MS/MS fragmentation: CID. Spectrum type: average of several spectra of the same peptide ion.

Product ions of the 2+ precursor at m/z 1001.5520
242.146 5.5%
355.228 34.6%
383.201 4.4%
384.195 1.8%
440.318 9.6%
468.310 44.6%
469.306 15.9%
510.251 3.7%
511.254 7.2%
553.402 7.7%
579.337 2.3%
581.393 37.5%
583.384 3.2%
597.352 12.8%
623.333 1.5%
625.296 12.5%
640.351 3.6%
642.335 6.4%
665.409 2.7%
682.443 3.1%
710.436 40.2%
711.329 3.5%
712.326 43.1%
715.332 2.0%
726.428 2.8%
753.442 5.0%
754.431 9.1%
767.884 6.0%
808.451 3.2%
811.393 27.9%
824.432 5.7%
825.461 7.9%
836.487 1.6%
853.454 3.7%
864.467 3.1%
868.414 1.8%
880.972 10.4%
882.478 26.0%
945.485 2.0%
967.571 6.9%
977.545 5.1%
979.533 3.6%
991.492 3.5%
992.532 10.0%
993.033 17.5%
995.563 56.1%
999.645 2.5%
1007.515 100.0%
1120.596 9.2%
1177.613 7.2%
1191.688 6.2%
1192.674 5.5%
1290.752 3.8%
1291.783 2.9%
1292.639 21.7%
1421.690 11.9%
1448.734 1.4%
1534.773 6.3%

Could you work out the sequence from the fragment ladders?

The neutral mass of the precursor (m/z 1001.5520, 2+) is 2001.089 Da.

y series, reading in from the C-terminus, initial value water plus a proton (19.018):
y? 383.201: +364.183 = residues left unassigned
y? 511.254: +128.053 = Q
y? 625.296: +114.042 = N
y? 712.326: +87.030 = S
y? 811.393: +99.067 = V
y? 1007.515: +196.122 = possibly P + V
y? 1120.596: +113.081 = L/I
y? 1177.613: +57.017 = G
y? 1292.639: +115.026 = possibly D
y? 1421.690: +129.051 = E
y? 1534.773: +113.083 = L/I
From the end of the y ladder to the whole peptide (MH+): 467.32 = residues left unassigned

The b ions, taken from the N-terminus, build up from a proton (1.007):
b2 242.146: +241.139 = possibly L/I + Q
b3 355.228: +113.082 = L/I
b4 468.310: +113.082 = L/I
b5 581.393: +113.083 = L/I
b6 710.436: +129.043 = E
b7 825.461: +115.025 = possibly D
b8 882.478: +57.017 = G
b9 995.563: +113.085 = L/I
b11 1191.688: +196.125 = possibly P + V
b12 1290.752: +99.064 = V

Combined: <gap 241.139>LLLE<gap 115.025>GL<gap 196.125>VSNQ<gap 364.183>. These steps give only the mass of each gap. Any L could be I.

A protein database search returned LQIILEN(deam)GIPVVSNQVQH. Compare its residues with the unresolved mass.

Gap 241.139 -> LQ (241.143)
Gap 115.025 -> N(deam) (115.027)
Gap 196.125 -> PV (196.121)
Gap 364.183 -> VQH (364.186)
Peptide mass: 2001.089 Da (calculated).

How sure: 99%
Ions assigned:
383.20  y3
511.25  y4
625.30  y5
712.33  y6
811.39  y7
1007.52  y9
1120.60  y10
1177.61  y11
1292.64  y12
1421.69  y13
1534.77  y14
767.88  y14++
824.43  y15++
880.97  y16++
242.15  b2
355.23  b3
468.31  b4
581.39  b5
710.44  b6
825.46  b7
882.48  b8
995.56  b9
1191.69  b11
1290.75  b12
864.47  b8-H2O
977.55  b9-H2O
440.32  a4
553.40  a5
682.44  a6
967.57  a9
992.53  parent-H2O++
993.03  parent-NH3++
469.31  b4 M+1
1192.67  b11 M+1